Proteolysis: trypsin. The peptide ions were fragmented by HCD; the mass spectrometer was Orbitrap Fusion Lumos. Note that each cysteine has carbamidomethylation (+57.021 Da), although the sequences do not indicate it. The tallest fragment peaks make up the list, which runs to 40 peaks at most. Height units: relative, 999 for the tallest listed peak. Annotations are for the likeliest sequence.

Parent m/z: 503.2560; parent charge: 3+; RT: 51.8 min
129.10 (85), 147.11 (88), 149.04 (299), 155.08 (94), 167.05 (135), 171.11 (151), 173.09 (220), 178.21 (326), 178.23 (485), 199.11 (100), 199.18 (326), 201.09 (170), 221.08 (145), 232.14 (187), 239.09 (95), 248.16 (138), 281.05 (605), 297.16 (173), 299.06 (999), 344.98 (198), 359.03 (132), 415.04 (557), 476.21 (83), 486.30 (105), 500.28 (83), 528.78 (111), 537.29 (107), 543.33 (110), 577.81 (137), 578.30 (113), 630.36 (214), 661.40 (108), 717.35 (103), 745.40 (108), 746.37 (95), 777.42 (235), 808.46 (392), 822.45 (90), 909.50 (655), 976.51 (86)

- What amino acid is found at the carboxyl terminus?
  Lysine (K).

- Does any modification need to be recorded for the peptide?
  Yes, the peptide carries a diglycine remnant of ubiquitin on K12.

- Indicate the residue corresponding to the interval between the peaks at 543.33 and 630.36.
  The step is 87.03; serine (S) has residue mass 87.03 and matches it.

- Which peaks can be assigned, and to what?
  y1 +K 147.11; y3 +PK[GG] 486.30; y4 +G 543.33; y5 +S 630.36; y6 +F 777.42; y8 +AQ 976.51; y9^2 +P 537.29; b2 +AE 201.09; y1-H2O 129.10; y9-NH3^2 528.78; a2 173.09

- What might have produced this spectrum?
  AEFSPAQFSGPK[GG]K
ID confidence: high
Not ruled out: nothing close

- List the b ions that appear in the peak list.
  b2.